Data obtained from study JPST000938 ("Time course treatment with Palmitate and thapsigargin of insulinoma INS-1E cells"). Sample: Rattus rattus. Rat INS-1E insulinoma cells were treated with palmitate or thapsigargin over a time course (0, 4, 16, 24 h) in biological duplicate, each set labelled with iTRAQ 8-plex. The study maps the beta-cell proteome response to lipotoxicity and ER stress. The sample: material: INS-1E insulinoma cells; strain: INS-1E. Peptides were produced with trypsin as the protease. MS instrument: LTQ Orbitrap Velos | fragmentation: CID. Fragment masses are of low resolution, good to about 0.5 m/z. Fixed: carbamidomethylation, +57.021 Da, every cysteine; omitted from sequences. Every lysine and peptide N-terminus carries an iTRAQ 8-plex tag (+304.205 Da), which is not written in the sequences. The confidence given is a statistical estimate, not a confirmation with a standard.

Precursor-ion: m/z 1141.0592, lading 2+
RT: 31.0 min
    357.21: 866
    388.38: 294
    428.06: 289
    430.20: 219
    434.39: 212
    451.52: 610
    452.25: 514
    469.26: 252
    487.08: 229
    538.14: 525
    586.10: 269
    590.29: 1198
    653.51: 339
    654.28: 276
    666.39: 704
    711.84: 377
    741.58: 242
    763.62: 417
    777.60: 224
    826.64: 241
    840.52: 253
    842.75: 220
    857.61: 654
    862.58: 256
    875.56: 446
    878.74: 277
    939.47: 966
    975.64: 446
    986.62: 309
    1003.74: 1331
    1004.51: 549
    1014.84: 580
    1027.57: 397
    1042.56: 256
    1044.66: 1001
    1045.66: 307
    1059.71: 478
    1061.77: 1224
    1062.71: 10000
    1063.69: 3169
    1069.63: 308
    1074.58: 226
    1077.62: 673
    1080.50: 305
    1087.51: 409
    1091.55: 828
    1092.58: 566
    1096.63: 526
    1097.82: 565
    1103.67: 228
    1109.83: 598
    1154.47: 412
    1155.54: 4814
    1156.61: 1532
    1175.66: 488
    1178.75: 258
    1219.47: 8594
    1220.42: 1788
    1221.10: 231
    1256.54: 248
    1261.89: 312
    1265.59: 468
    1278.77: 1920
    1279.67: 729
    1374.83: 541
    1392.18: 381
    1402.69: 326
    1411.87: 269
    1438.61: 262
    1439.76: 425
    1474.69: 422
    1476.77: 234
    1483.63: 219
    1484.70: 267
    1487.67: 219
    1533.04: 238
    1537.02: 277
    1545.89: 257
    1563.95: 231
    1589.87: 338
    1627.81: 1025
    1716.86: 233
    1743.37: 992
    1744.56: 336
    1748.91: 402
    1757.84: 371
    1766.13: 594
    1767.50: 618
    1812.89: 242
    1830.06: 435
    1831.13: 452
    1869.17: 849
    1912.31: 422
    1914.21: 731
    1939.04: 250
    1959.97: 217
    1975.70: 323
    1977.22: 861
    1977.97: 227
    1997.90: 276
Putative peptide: M(ox)SDSM(ox)DTDPSVLGASK
Reliability: 99%
Other candidates: -
Modified residues: oxidation on M1 and oxidation on M5
Calculated mass: 2280.1075 Da
Mass error: -1.6 ppm
Cleavages seen: 5 of 15
Observed mass: 2280.104 Da
Order not fixed by the main ion series: S2-D3, S4-D6, T7-D8, P9-L12, G13-K16
Assigned peaks: 666.39 [y4], 1062.71 [y8], 1278.77 [y10], 1627.81 [y13], 452.25 [b1], 654.28 [b3], 1219.47 [b8], 434.39 [y1-NH3], 1044.66 [y8-H2O], 1484.70 [b11-H2O], 1474.69 [a11], 1063.69 [y8 13C], 1220.42 [b8 13C], 1279.67 [y10 13C]